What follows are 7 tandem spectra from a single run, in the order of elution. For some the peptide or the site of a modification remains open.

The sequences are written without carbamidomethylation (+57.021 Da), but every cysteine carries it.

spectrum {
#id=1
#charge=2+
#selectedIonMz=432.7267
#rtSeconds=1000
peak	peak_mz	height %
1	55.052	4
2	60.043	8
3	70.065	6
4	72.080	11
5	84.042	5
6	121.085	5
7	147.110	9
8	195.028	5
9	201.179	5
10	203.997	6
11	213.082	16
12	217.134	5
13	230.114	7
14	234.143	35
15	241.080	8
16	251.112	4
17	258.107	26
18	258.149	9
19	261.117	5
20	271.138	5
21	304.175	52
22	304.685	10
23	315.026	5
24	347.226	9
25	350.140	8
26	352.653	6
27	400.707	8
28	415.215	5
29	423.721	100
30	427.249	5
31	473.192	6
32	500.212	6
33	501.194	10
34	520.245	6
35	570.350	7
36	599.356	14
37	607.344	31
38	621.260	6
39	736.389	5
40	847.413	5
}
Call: QEPYISK
Estimated probability: 98%
Bonds covered: 5 of 6
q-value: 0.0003
Precursor neutral mass: 863.439 Da
Assigned peaks: 60.043 -> Imm-S, 70.065 -> Imm-P, 147.110 -> y1, 230.114 -> a2, 234.143 -> y2, 241.080 -> b2-NH3, 258.107 -> b2, 304.175 -> y5 2+, 347.226 -> y3, 423.721 -> p-H2O 2+, 500.212 -> b4-H2O, 501.194 -> b4-NH3, 607.344 -> y5, 736.389 -> y6

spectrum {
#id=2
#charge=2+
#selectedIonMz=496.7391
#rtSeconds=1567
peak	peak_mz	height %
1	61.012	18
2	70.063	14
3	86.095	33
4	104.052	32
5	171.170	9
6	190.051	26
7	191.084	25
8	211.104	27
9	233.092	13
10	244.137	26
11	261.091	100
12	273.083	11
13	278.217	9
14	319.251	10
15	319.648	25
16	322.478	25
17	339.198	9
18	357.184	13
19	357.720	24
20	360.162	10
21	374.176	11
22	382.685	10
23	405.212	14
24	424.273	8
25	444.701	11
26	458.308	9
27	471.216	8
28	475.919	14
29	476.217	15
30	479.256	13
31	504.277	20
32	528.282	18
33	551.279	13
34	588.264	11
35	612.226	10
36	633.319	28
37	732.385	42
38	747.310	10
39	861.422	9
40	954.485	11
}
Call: MEVEVETR
Estimated probability: 99%
Bonds covered: 5 of 7
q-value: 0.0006
Precursor neutral mass: 991.464 Da
Assigned peaks: 104.052 -> Imm-M, 233.092 -> a2, 261.091 -> b2, 360.162 -> b3, 405.212 -> y3, 504.277 -> y4, 588.264 -> b5, 633.319 -> y5, 732.385 -> y6, 861.422 -> y7

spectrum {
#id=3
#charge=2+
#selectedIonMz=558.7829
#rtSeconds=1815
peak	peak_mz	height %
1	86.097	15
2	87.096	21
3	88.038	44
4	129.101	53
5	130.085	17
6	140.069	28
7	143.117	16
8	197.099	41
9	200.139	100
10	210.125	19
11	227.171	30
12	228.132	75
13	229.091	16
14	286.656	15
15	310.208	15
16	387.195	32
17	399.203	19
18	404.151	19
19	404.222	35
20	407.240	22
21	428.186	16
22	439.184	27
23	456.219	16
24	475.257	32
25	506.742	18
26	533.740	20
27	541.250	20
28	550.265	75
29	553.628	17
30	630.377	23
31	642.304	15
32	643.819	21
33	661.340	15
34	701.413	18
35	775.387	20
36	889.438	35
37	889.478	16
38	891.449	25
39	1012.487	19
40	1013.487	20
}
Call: NLNNWATQR
Estimated probability: 99%
Bonds covered: 5 of 8
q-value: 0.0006
Precursor neutral mass: 1115.551 Da
Assigned peaks: 86.097 -> Imm-L/I, 200.139 -> a2, 210.125 -> b2-H2O, 228.132 -> b2, 229.091 -> int NN, 387.195 -> y3-NH3, 404.222 -> y3, 456.219 -> b4, 475.257 -> y4, 550.265 -> p-NH3 2+, 642.304 -> b5, 661.340 -> y5, 775.387 -> y6, 889.438 -> y7

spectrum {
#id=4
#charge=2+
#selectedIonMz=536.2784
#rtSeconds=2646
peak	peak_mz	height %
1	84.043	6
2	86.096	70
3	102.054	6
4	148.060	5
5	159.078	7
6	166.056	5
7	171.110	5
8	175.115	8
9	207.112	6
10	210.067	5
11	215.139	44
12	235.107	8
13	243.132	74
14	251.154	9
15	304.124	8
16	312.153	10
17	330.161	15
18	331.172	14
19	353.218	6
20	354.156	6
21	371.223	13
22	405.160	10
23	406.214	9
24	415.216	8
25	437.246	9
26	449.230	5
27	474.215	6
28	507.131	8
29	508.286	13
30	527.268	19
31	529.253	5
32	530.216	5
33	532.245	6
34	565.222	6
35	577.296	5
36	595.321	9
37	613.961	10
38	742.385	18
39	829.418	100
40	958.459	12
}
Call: LESFSAVYR
Estimated probability: 99%
Bonds covered: 6 of 8
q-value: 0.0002
Precursor neutral mass: 1070.542 Da
Assigned peaks: 84.043 -> Imm-E-H2O, 86.096 -> Imm-L/I, 102.054 -> Imm-E, 171.110 -> int AV, 207.112 -> int SF-CO, 215.139 -> a2, 235.107 -> int SF, 243.132 -> b2, 312.153 -> b3-H2O, 330.161 -> b3, 406.214 -> y7-H2O 2+, 415.216 -> y7 2+, 437.246 -> y3, 508.286 -> y4, 527.268 -> p-H2O 2+, 595.321 -> y5, 742.385 -> y6, 829.418 -> y7, 958.459 -> y8

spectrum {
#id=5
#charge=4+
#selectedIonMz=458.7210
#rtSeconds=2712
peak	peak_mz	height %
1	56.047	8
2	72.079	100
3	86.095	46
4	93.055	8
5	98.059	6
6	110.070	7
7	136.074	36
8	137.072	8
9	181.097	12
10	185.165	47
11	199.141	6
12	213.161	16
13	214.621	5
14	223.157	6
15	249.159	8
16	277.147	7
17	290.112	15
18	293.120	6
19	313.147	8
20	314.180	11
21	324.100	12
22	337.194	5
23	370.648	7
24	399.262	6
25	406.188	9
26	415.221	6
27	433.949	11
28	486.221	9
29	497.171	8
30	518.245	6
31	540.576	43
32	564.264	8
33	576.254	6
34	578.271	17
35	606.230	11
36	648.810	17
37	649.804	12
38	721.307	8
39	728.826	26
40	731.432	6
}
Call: VLYCGICHSDLHMVK
Estimated probability: 90%
Bonds covered: 6 of 14
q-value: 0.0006
Precursor neutral mass: 1830.855 Da
Assigned peaks: 72.079 -> Imm-V, 86.095 -> Imm-L/I, 110.070 -> Imm-H, 136.074 -> Imm-Y, 185.165 -> a2, 213.161 -> b2, 277.147 -> y7 3+, 314.180 -> y5 2+, 324.100 -> int YC, 415.221 -> y7 2+, 486.221 -> y12 3+, 518.245 -> b4-H2O, 540.576 -> y13 3+, 578.271 -> y14 3+, 648.810 -> y11 2+, 728.826 -> y12 2+

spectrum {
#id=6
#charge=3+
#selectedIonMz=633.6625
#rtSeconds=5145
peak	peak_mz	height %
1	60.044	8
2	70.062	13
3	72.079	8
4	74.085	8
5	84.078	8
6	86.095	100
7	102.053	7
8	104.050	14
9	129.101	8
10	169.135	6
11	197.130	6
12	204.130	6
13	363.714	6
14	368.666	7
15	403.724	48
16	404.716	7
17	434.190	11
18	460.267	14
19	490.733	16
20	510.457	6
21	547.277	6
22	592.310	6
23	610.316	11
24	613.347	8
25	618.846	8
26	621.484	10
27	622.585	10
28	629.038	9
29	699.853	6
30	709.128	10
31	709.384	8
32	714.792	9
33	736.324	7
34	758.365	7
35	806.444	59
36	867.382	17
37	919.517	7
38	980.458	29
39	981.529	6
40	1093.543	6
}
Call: LAM[+15.9949]QEFMILPVGASTFK
Estimated probability: 70%
Other candidates: LAMQEFM[+15.9949]ILPVGASTFK - 20%
The site of the modification is ambiguous.
Precursor neutral mass: 1897.966 Da
Assigned peaks for the leading candidate: 60.044 -> Imm-S, 72.079 -> Imm-V, 86.095 -> Imm-L/I, 104.050 -> Imm-M, 129.101 -> y1-H2O, 169.135 -> int PV-CO, 197.130 -> int PV, 403.724 -> y8 2+, 460.267 -> y9 2+, 592.310 -> y6-H2O, 610.316 -> y6, 709.384 -> y7, 736.324 -> b6, 806.444 -> y8, 867.382 -> b7, 919.517 -> y9, 980.458 -> b8, 1093.543 -> b9

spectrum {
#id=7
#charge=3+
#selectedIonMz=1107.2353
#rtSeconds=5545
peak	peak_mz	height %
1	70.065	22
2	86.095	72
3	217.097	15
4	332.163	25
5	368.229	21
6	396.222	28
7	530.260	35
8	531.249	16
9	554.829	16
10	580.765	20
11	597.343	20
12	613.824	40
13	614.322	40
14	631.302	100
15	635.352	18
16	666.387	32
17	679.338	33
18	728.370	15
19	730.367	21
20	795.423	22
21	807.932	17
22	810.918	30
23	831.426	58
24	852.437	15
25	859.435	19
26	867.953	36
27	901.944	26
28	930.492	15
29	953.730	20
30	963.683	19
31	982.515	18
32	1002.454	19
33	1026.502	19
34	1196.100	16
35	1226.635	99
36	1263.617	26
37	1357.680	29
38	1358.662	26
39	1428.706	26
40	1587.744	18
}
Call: LINEPVEGGEGNLLGQLSAAMPQAVTVTPEER
Estimated probability: 90%
Bonds covered: 11 of 31
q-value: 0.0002
Precursor neutral mass: 3318.684 Da
Assigned peaks: 70.065 -> Imm-P, 86.095 -> Imm-L/I, 396.222 -> int PQAV, 530.260 -> y4, 613.824 -> y11 2+, 614.322 -> y11 2+ isotope, 631.302 -> y5, 666.387 -> b6, 679.338 -> y12 2+, 730.367 -> y6, 795.423 -> b7, 831.426 -> y7, 852.437 -> b8, 930.492 -> y8, 1226.635 -> y11, 1357.680 -> y12, 1428.706 -> y13

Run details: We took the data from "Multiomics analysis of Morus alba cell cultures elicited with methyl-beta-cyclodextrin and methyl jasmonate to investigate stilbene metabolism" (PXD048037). Derived from Morus alba. Lyophilized cells washed, phenol protein extraction, methanol/ammonium acetate precipitation, trypsin digestion, C18 cleanup; Agilent 1290 UHPLC with AdvanceBio Peptide mapping column, 3-40% ACN gradient, 6550 iFunnel Q-TOF, Auto MS/MS top 20, label-free. Sample conditions: material: suspension culture cells; extract: total protein, phenol extraction, tryptic digest. Protease: trypsin. Acquisition: CID on 6550 iFunnel Q-TOF LC/MS.